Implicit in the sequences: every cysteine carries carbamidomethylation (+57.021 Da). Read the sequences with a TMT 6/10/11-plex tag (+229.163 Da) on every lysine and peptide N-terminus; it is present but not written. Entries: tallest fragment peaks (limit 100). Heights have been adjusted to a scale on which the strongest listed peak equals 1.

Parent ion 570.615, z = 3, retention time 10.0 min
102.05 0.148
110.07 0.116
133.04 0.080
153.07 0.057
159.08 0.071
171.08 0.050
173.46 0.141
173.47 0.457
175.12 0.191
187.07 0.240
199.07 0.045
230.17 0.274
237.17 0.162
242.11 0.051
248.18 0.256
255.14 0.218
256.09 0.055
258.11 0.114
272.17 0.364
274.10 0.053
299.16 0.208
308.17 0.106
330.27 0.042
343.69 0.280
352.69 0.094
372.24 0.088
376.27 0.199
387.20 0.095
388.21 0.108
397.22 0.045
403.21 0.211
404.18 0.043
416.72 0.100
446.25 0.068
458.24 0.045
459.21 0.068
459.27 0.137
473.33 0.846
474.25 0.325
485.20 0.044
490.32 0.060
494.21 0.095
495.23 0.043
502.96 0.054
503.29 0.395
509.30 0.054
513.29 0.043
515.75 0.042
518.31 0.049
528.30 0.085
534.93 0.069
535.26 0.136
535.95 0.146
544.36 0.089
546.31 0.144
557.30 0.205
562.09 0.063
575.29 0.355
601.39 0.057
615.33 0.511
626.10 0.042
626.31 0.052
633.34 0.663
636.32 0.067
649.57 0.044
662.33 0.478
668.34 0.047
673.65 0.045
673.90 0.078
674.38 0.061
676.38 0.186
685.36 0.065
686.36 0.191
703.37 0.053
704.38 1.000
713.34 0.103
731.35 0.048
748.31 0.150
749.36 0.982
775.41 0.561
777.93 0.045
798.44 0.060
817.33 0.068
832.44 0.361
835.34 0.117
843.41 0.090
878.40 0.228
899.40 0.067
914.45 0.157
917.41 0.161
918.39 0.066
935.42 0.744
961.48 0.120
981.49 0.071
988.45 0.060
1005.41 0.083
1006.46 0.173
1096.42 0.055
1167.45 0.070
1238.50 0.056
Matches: {"AASSSAAGESSTAMPR": "99%"}
Modified residues: only the fixed ones; Formula: C65[13C]4H117N20[15N]O27S; Calculated monoisotopic mass: 1708.8253 Da; Bond coverage: 14 of 15; Protein: RING-type E3 ubiquitin transferase (CTHT_0057820, G0SCN1); Position in protein: 500-515; Species: Chaetomium thermophilum; Neutral mass: 1708.823 Da; Stretches of unproven order: A1-A2
Identified fragments: imm(E) at 102.05 | int AS at 159.08 | y1 at 175.12 | int GE at 187.07 | whole tag at 230.17 | y2-NH3 at 255.14 | int GES-H2O at 256.09 | int AGE at 258.11 | y2 at 272.17 | int GES at 274.10 | b2 at 372.24 | y3 at 403.21 | y9-H2O++ at 459.21 | b3 at 459.27 | y4 at 474.25 | a4 at 518.31 | b4-H2O at 528.30 | b4 at 546.31 | y5 at 575.29 | b5-H2O at 615.33 | b5 at 633.34 | y6 at 662.33 | a6 at 676.38 | b6-H2O at 686.36 | b6 at 704.38 | y7-H2O at 731.35 | y7 at 749.36 | b7 at 775.41 | b8 at 832.44 | y8 at 878.40 | y9-H2O at 917.41 | y9-NH3 at 918.39 | y9 at 935.42 | b9 at 961.48 | y10-H2O at 988.45 | y10 at 1006.46

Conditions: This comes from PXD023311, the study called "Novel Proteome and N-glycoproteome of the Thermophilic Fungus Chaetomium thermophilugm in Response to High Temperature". Species sampled: Thermochaetoides thermophila. Conditions of this sample: strain: CGMCC 3.17990; material: mycelium; medium: CCM medium; time: 3 days growth; temperature: 30, 50 and 55 °C mixed in one TMT set; fraction: 11. The protease here was trypsin. Instrument used: Q Exactive Plus. Fragmentation used: HCD.